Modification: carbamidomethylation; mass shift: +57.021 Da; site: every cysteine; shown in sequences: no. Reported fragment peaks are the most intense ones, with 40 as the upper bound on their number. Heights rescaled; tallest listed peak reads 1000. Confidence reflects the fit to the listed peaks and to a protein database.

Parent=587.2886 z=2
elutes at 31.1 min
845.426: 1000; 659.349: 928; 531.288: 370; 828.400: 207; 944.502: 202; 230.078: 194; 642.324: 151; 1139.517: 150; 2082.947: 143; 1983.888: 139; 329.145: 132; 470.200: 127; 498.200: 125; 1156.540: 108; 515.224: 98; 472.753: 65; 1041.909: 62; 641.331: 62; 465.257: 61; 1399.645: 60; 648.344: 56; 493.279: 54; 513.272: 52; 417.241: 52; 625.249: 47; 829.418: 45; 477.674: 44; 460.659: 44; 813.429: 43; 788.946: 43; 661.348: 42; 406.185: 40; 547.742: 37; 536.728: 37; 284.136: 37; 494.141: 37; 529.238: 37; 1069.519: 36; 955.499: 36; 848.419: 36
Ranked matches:
1) DNVWQNELR, probability 99%
Modifications: none
Mass error: +4.4 ppm
Precursor neutral mass: 1172.563 Da
Order not shown by the fragments: D1-N2, E7-R9
Identified fragments: 417.241: y3, 531.288: y4, 659.349: y5, 845.426: y6, 944.502: y7, 472.753: y7^2, 230.078: b2, 329.145: b3, 515.224: b4, 513.272: y4-H2O, 641.331: y5-H2O, 642.324: y5-NH3, 828.400: y6-NH3, 498.200: b4-NH3

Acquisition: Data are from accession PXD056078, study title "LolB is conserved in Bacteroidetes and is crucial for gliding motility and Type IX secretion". Species: Flavobacterium johnsoniae. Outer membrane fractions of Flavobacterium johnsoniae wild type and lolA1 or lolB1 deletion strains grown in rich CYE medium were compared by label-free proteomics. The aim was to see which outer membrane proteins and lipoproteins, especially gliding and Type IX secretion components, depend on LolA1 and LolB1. Digestion: trypsin. The spectra were recorded on timsTOF Pro.